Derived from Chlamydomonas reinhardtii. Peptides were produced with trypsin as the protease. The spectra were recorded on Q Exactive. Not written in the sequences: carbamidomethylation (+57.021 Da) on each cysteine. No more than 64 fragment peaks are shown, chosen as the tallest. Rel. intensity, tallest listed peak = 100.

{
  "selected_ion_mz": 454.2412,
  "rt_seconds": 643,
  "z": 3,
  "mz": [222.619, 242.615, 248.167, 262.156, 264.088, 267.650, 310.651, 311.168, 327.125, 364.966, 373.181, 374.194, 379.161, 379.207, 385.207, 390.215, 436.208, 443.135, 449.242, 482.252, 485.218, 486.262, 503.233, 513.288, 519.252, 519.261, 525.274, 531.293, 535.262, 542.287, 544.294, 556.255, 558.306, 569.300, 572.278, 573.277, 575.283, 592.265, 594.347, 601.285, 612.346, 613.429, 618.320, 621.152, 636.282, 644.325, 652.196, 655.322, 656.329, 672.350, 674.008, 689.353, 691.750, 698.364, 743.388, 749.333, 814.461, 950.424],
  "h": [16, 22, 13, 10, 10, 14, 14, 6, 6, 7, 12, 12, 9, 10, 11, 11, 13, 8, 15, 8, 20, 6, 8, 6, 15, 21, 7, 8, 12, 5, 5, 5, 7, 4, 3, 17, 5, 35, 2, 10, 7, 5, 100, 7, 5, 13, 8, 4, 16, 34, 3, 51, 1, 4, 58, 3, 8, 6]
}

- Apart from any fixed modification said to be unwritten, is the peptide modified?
  Modifications to report: none.

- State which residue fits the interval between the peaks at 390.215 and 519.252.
  gap=129.037; residue=glutamate (E); residue mass=129.043

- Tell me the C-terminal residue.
  R, arginine.

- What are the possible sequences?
  MKNAQVAVEQSR, 0.99

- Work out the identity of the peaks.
    618.320 y(5)
  743.388 b(7)
  689.353 y(6)
  672.350 b(6)
  573.277 b(5)
  519.252 y(4)
  373.181 y(3)-17
  390.215 y(3)
  262.156 y(2)
  601.285 y(5)-17
  486.262 b(9)^2
  542.287 y(10)-18^2
  556.255 b(5)-17
  655.322 b(6)-17

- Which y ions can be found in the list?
  y2, y3, y4, y5 and y6.